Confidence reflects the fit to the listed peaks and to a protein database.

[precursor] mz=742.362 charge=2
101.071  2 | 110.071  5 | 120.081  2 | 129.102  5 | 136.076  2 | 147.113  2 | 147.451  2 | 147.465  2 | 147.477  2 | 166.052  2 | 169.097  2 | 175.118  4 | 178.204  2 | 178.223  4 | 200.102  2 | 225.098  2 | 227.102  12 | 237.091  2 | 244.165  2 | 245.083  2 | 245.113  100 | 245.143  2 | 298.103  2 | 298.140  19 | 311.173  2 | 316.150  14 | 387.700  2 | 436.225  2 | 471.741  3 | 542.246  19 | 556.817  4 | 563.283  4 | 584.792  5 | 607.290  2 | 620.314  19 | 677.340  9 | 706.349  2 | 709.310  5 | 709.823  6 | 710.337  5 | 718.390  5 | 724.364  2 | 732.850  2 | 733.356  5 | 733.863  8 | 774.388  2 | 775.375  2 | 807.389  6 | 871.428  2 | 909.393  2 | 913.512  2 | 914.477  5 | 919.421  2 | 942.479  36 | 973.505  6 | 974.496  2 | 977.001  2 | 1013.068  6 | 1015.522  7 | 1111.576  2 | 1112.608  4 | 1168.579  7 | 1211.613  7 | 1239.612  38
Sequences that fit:
  SHPQGLGPPAPEAPE (almost certain)
Modifications: none | Molecular formula: C65H98N18O22 | Matched intensity: 76% | Cleavages seen: 8 of 14 | Neutral mass: 1482.709 Da | Specificity: one end was not made by the enzyme
Peak identities: 101.071 -> imm Q, 110.071 -> imm H, 169.097 -> int PA, 225.098 -> b2, 227.102 -> y2-H2O, 245.113 -> y2, 298.140 -> y3-H2O, 316.150 -> y3, 387.700 -> b8++, 436.225 -> b9++, 471.741 -> b10++, 542.246 -> y5, 563.283 -> int PPAPEA, 584.792 -> b12++, 620.314 -> b6, 677.340 -> b7, 710.337 -> y7, 733.356 -> p-H2O++, 733.863 -> p-H2O++ isotope, 774.388 -> b8, 807.389 -> y8, 914.477 -> a10, 942.479 -> b10, 1168.579 -> b12, 1211.613 -> a13, 1239.612 -> b13

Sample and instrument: Recorded for this sample: run type: standard; material: synthetic tryptic peptide pool. The measurements used Orbitrap Fusion ETD as the mass spectrometer and HCD for fragmentation. No biological sample was used; the peptides were synthesised.